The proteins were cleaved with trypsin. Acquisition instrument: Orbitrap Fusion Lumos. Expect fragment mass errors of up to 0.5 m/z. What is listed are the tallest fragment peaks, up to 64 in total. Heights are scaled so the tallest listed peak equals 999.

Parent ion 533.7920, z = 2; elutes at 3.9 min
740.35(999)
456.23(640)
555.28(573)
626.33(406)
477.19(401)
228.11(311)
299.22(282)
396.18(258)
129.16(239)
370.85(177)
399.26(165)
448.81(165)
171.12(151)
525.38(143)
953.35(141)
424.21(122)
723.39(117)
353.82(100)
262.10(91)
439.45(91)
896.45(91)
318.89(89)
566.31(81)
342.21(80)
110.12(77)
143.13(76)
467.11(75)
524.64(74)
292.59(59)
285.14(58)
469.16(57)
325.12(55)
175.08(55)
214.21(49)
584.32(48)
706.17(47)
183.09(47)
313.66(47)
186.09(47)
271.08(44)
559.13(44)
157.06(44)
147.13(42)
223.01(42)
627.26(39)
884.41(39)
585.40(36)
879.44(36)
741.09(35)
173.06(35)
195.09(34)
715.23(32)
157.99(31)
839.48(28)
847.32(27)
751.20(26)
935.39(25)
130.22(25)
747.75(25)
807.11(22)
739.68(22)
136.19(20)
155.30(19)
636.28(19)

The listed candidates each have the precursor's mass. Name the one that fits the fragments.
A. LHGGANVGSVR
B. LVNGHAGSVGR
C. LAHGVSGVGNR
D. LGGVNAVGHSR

Choice D (LGGVNAVGHSR). Per candidate, the matched b and y ions number 6 for A, 7 for B, 3 for C and 16 for D.

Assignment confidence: secure, 99%
Fragment annotation: 175.08 = y1; 262.10 = y2; 399.26 = y3; 456.23 = y4; 555.28 = y5; 626.33 = y6; 313.66 = y6^2; 740.35 = y7; 370.85 = y7^2; 839.48 = y8; 896.45 = y9; 448.81 = y9^2; 953.35 = y10; 477.19 = y10^2; 171.12 = b2; 228.11 = b3; 157.06 = y1-H2O; 723.39 = y7-NH3; 879.44 = y9-NH3; 935.39 = y10-H2O; 424.21 = b5-NH3; 143.13 = a2; 299.22 = a4; 110.12 = immonium H; 627.26 = y6 13C